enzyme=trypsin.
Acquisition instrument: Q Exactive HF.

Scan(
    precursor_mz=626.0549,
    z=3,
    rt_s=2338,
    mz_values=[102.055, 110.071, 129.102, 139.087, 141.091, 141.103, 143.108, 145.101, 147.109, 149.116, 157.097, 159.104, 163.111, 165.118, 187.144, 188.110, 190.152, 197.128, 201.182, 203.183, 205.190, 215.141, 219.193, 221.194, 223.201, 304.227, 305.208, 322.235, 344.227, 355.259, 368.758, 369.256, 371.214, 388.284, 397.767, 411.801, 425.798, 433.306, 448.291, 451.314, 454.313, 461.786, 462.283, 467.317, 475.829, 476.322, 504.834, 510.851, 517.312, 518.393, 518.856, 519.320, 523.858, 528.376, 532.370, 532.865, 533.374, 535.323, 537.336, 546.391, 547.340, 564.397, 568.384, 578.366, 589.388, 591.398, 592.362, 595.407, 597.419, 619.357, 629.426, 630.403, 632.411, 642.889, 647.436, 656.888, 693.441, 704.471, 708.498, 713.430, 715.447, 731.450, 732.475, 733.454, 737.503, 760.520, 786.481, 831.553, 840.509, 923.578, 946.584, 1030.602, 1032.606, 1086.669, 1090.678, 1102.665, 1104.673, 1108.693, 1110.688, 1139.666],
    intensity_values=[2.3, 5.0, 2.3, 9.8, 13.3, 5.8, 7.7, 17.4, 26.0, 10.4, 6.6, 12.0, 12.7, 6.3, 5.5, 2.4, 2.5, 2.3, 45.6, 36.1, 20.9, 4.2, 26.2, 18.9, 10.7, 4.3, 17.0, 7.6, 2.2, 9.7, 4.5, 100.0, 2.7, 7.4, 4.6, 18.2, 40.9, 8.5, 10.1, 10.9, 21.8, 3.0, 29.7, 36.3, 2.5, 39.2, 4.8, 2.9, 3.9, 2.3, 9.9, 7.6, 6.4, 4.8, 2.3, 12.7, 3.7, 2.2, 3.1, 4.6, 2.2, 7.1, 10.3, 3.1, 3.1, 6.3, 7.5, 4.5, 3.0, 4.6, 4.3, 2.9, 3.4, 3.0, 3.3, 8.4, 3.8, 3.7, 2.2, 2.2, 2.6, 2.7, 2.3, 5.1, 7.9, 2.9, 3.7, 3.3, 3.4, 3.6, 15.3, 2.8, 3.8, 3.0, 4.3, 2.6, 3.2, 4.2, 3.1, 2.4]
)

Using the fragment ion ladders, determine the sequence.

The precursor sits at m/z 626.0549 with charge 3+, so the neutral mass is 1875.143 Da.

y ladder, read from the C-terminal end, beginning with water plus a proton (19.018):
y1 451.314: +432.296 = K(+304.21)
y2 564.397: +113.083 = L/I
y3 693.441: +129.044 = E
y4 840.509: +147.068 = F
y ion 1139.666: +299.157 = a gap that may be L/I + W (this step gives no order)
The gap from the last y ion to the whole peptide (MH+) is 736.48, which corresponds to K(+304.21) with the terminal +304.21

b series | from N-terminus | start H+ (1.007):
b1 737.503: +736.496 = K(+304.21) with the terminal +304.21
b ion 923.578: +186.075 = a gap that may be W, or A + D, or E + G (this step gives no order)

Across the two ladders, b 923.578 to the complement of y 840.509: 113.07 = L/I

Putting the steps together: [+304.2054]-K[+304.2054]<gap 186.075>LFELK[+304.2054]. This is not a full sequence. L stands for leucine or isoleucine, which have the same mass.

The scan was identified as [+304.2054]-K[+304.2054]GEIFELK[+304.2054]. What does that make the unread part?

186.075: GE, 186.064 by calculation
Peptide mass: 1875.160 Da (calculated).

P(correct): 99%
Fragment ions:
| m/z | ion |
|---|---|
| 102.06 | imm E |
| 305.21 | cleaved tag |
| 369.26 | b1++ |
| 397.77 | b2++ |
| 433.31 | y1-H2O |
| 451.31 | y1 |
| 462.28 | b3++ |
| 546.39 | y2-H2O |
| 564.40 | y2 |
| 592.36 | b5++ |
| 656.89 | b6++ |
| 693.44 | y3 |
| 713.43 | b7++ |
| 737.50 | b1 |
| 840.51 | y4 |
| 923.58 | b3 |
| 1139.67 | y7 |